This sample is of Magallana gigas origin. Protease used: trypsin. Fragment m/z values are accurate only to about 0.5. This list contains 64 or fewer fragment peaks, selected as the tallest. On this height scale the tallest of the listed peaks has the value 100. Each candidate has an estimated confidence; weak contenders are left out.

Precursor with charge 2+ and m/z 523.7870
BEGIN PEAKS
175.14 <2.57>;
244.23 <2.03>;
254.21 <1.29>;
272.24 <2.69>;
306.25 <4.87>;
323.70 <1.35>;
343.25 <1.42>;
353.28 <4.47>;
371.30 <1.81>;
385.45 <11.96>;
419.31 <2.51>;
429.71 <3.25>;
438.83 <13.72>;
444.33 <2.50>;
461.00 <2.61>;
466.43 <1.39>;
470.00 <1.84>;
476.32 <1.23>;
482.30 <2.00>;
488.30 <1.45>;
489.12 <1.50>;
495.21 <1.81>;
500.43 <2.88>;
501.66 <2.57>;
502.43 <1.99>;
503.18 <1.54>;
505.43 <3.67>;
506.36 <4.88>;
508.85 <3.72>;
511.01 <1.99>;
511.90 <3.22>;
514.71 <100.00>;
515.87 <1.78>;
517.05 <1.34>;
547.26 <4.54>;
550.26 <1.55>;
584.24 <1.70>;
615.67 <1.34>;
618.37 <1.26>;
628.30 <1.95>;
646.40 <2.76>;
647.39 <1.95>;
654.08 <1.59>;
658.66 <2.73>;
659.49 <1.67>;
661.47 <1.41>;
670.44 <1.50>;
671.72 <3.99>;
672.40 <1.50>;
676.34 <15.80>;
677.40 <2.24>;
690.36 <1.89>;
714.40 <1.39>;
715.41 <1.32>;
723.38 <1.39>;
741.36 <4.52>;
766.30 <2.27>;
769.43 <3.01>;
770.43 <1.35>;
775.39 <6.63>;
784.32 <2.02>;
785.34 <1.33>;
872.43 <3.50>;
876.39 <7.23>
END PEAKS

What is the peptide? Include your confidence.
GLTVEQIMR
Confidence: near certain, 99%

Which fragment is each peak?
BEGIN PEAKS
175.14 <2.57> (y1);
244.23 <2.03> (a3);
254.21 <1.29> (?);
272.24 <2.69> (b3);
306.25 <4.87> (y2);
323.70 <1.35> (?);
343.25 <1.42> (?);
353.28 <4.47> (b4-H2O);
371.30 <1.81> (?);
385.45 <11.96> (?);
419.31 <2.51> (y3);
429.71 <3.25> (?);
438.83 <13.72> (y7^2);
444.33 <2.50> (?);
461.00 <2.61> (?);
466.43 <1.39> (?);
470.00 <1.84> (?);
476.32 <1.23> (?);
482.30 <2.00> (b5-H2O);
488.30 <1.45> (?);
489.12 <1.50> (?);
495.21 <1.81> (?);
500.43 <2.88> (?);
501.66 <2.57> (?);
502.43 <1.99> (?);
503.18 <1.54> (?);
505.43 <3.67> (?);
506.36 <4.88> (?);
508.85 <3.72> (?);
511.01 <1.99> (?);
511.90 <3.22> (?);
514.71 <100.00> (precursor-H2O^2);
515.87 <1.78> (?);
517.05 <1.34> (?);
547.26 <4.54> (y4);
550.26 <1.55> (?);
584.24 <1.70> (?);
615.67 <1.34> (?);
618.37 <1.26> (?);
628.30 <1.95> (?);
646.40 <2.76> (?);
647.39 <1.95> (?);
654.08 <1.59> (?);
658.66 <2.73> (?);
659.49 <1.67> (?);
661.47 <1.41> (?);
670.44 <1.50> (?);
671.72 <3.99> (?);
672.40 <1.50> (?);
676.34 <15.80> (y5);
677.40 <2.24> (y5+i);
690.36 <1.89> (?);
714.40 <1.39> (?);
715.41 <1.32> (?);
723.38 <1.39> (?);
741.36 <4.52> (b7);
766.30 <2.27> (?);
769.43 <3.01> (?);
770.43 <1.35> (?);
775.39 <6.63> (y6);
784.32 <2.02> (?);
785.34 <1.33> (?);
872.43 <3.50> (b8);
876.39 <7.23> (y7)
END PEAKS

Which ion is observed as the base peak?
The ion precursor-H2O^2 gives the peak at m/z 514.71; it corresponds to the whole peptide after loss of water.

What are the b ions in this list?
b3, b7 and b8.

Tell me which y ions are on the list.
y1, y2, y3, y4, y5, y6 and y7.

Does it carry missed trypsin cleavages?
The peptide contains none.